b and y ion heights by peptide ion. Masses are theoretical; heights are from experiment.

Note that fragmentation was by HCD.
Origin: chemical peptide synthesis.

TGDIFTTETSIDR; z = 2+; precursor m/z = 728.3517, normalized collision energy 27
    159.076 (4) b2
    175.119 (7) y1
    274.103 (85) b3
    290.146 (5) y2
    387.187 (23) b4
    403.230 (3) y3
    490.262 (10) y4
    534.256 (13) b5
    535.262 (5) y9^2+
    591.310 (18) y5
    591.804 (1) y10^2+
    635.304 (5) b6
    720.352 (20) y6
    736.351 (1) b7
    821.400 (44) y7
    865.394 (1) b8
    922.448 (89) y8
    1069.516 (100) y9
    1182.600 (8) y10
    1297.627 (3) y11

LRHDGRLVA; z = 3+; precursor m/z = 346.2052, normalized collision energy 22
    204.129 (17) b3^2+
    261.643 (83) b4^2+
    270.192 (9) b2
    368.204 (13) b6^2+
    384.212 (9) y7^2+
    407.251 (22) b3
    424.746 (22) b7^2+
    462.262 (17) y8^2+
    474.280 (43) b8^2+
    515.330 (100) y5
    630.357 (22) y6

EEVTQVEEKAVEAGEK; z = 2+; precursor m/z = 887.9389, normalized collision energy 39
    147.113 (24) y1
    259.092 (100) b2
    276.155 (7) y2
    333.177 (20) y3
    358.161 (26) b3
    404.214 (40) y4
    459.209 (7) b4
    533.257 (34) y5
    587.267 (11) b5
    632.325 (22) y6
    686.336 (11) b6
    703.362 (30) y7
    831.457 (18) y8
    960.500 (15) y9
    1089.542 (24) y10
    1188.611 (18) y11
    1316.669 (3) y12
    1417.717 (7) y13

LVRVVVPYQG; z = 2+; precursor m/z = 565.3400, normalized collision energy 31
    204.098 (22) y2
    284.202 (1) b5^2+
    333.737 (4) b6^2+
    367.161 (3) y3
    369.261 (2) b3
    382.263 (24) b7^2+
    463.795 (1) b8^2+
    464.214 (20) y4
    468.329 (2) b4
    563.282 (2) y5
    567.398 (14) b5
    666.466 (100) b6
    763.519 (1) b7
    917.520 (1) y8
    926.582 (33) b8

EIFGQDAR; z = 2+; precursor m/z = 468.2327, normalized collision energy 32
    175.119 (8) y1
    243.134 (12) b2
    245.124 (2) y4^2+
    246.156 (55) y2
    347.169 (8) y6^2+
    361.183 (17) y3
    489.242 (16) y4
    546.263 (87) y5
    693.331 (100) y6
    806.416 (1) y7

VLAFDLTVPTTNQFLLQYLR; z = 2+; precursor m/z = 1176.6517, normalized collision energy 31
    175.119 (9) y1
    213.160 (14) b2
    284.197 (10) b3
    288.203 (3) y2
    431.265 (1) b4
    451.266 (4) y3
    546.292 (8) b5
    579.325 (4) y4
    659.376 (2) b6
    692.409 (4) y5
    747.409 (2) y12^2+
    760.424 (2) b7
    805.493 (3) y6
    952.561 (4) y7
    1080.620 (2) y8
    1158.641 (2) b11
    1194.663 (3) y9
    1295.711 (2) y10
    1396.758 (3) y11
    1493.811 (100) y12
    1592.880 (10) y13
    1693.927 (8) y14
    1807.011 (2) y15
    1922.038 (2) y16

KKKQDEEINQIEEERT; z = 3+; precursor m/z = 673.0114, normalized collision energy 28
    120.066 (1) y1
    129.102 (10) b2^2+
    257.197 (5) b2
    276.167 (5) y2
    314.692 (3) b5^2+
    379.214 (2) b6^2+
    385.292 (3) b3
    388.693 (3) y6^2+
    405.209 (13) y3
    443.735 (20) b7^2+
    452.722 (4) y7^2+
    500.277 (31) b8^2+
    509.744 (4) y8^2+
    513.351 (2) b4
    534.252 (20) y4
    557.299 (35) b9^2+
    621.328 (71) b10^2+
    628.378 (5) b5
    663.294 (100) y5
    677.870 (41) b11^2+
    742.391 (9) b12^2+
    757.420 (4) b6
    776.378 (52) y6
    806.912 (3) b13^2+
    871.434 (3) b14^2+
    880.919 (3) y14^2+
    886.463 (12) b7
    904.437 (19) y7
    944.966 (4) y15^2+
    999.547 (13) b8
    1018.480 (20) y8
    1113.590 (7) b9
    1131.564 (2) y9
    1241.648 (2) b10

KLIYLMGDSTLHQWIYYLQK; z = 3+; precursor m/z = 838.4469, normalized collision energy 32
    147.113 (68) y1
    242.186 (57) b2
    275.171 (89) y2
    355.270 (96) b3
    388.255 (89) y3
    518.334 (57) b4
    551.319 (79) y4
    631.418 (57) b5
    639.835 (32) y9^2+
    686.868 (32) b12^2+
    696.377 (11) y10^2+
    714.382 (100) y5
    750.898 (64) b13^2+
    762.458 (32) b6
    790.417 (32) y12^2+
    827.466 (46) y6
    843.937 (54) b14^2+
    847.930 (11) y13^2+
    876.441 (68) y14^2+
    900.479 (57) b15^2+
    934.507 (25) b8
    941.961 (79) y15^2+
    982.011 (54) b16^2+
    998.503 (64) y16^2+
    1013.545 (71) y7
    1021.539 (7) b9
    1063.543 (18) b17^2+
    1080.035 (93) y17^2+
    1120.085 (11) b18^2+
    1122.586 (14) b10
    1136.577 (68) y18^2+
    1141.604 (54) y8
    1193.119 (14) y19^2+
    1235.670 (36) b11
    1278.663 (43) y9
    1372.729 (14) b12
    1391.747 (4) y10

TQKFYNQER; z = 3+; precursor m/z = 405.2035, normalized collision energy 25
    175.119 (14) y1
    216.614 (1) y3^2+
    230.114 (22) b2
    273.635 (2) y4^2+
    304.162 (33) y2
    358.208 (2) b3
    391.695 (2) b6^2+
    428.701 (4) y6^2+
    432.220 (59) y3
    492.749 (100) y7^2+
    505.277 (8) b4
    546.263 (42) y4
    556.778 (22) y8^2+
    668.340 (8) b5
    709.326 (25) y5
    856.395 (36) y6

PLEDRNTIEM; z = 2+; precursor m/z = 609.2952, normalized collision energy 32
    150.058 (34) y1
    211.144 (35) b2
    279.101 (13) y2
    340.187 (7) b3
    363.182 (6) b6^2+
    392.185 (4) y3
    413.706 (91) b7^2+
    455.214 (3) b4
    470.248 (13) b8^2+
    534.770 (41) b9^2+
    611.315 (4) b5
    725.358 (9) b6
    763.377 (10) y6
    826.405 (70) b7
    878.404 (21) y7
    939.489 (61) b8
    1007.446 (100) y8
    1068.532 (38) b9
    1120.530 (55) y9

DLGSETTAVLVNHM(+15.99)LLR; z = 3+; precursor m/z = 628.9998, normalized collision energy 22
    229.118 (15) b2
    286.140 (3) b3
    373.172 (2) b4
    591.345 (2) y10^2+
    641.869 (4) y11^2+
    692.392 (12) y12^2+
    756.914 (11) y13^2+
    800.430 (12) y14^2+
    828.941 (100) y15^2+